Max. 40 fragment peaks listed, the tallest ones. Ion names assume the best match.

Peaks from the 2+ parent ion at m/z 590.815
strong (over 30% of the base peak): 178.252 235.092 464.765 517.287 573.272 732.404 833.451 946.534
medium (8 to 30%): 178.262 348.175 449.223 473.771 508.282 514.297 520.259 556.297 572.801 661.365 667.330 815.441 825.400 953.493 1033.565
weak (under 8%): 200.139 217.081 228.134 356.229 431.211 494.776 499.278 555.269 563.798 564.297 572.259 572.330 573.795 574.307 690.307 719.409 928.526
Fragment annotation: a2 (200.139) | y2-H2O (217.081) | b2 (228.134) | y2 (235.092) | y3 (348.175) | b3 (356.229) | y4-H2O (431.211) | y4 (449.223) | b9-H2O^2 (464.765) | b9^2 (473.771) | b10-H2O^2 (508.282) | b5 (514.297) | b10^2 (517.287) | y5 (520.259) | b6 (661.365) | y6 (667.330) | b7 (732.404) | b8-H2O (815.441) | y8 (825.400) | b8 (833.451) | b9-H2O (928.526) | b9 (946.534) | y9 (953.493) | b10 (1033.565)
Sequence: NLKGTFATLSE (0.99)
Calculated mass: 1179.6136 Da
Matched intensity: 74%
Backbone bonds with an ion: 8 of 10
Protein: Hemoglobin subunit beta (HBB, P68871)
Taxon: Homo sapiens
Precursor neutral mass: 1179.615 Da

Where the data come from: Species: Homo sapiens. The spectra come from peptides that were not subjected to protease digestion. Fragmentation: CID; instrument: Orbitrap Fusion Lumos.